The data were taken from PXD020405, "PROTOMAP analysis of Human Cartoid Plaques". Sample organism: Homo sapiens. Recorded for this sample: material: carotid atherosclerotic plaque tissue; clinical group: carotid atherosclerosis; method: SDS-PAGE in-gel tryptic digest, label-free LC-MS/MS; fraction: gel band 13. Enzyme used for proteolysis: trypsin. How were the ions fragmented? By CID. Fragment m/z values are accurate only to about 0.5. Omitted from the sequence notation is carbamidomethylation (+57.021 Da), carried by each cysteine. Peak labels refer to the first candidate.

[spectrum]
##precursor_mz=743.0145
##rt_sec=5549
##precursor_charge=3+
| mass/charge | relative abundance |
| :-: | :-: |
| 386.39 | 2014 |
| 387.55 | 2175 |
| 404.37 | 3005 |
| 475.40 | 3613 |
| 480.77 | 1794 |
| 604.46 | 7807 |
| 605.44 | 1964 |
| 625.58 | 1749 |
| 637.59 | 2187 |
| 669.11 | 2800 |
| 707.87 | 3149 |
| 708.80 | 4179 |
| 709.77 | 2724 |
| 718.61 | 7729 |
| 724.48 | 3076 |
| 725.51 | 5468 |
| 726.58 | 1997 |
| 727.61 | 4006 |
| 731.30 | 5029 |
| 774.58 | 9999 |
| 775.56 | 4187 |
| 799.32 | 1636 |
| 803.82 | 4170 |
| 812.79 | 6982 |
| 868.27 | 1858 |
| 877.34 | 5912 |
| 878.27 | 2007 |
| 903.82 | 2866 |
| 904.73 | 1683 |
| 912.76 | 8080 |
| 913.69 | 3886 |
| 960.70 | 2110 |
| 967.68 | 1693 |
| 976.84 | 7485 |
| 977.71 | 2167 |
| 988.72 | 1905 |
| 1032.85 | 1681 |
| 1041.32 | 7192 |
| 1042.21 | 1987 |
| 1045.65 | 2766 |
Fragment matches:
404.37	y(3) +QEK
475.40	y(4) +A
604.46	y(5) +E
774.58	y(6) +K(ac)
960.70	y(8) +SV
799.32	y(13)(2+)
724.48	y(18)(3+)
727.61	b(13)(2+)
812.79	b(14)(2+) +K(ac)
877.34	b(15)(2+) +E
912.76	b(16)(2+) +A
976.84	b(17)(2+) +Q
1041.32	b(18)(2+) +E
386.39	y(3)-H2O
625.58	b(11)-H2O(2+)
669.11	b(12)-H2O(2+)
868.27	b(15)-H2O(2+)
967.68	b(17)-H2O(2+)
605.44	y(5) M+1
775.56	y(6) M+1
Candidate: GTEDEVEKYSESVK(ac)EAQEK, low
Measured neutral mass: 2226.022 Da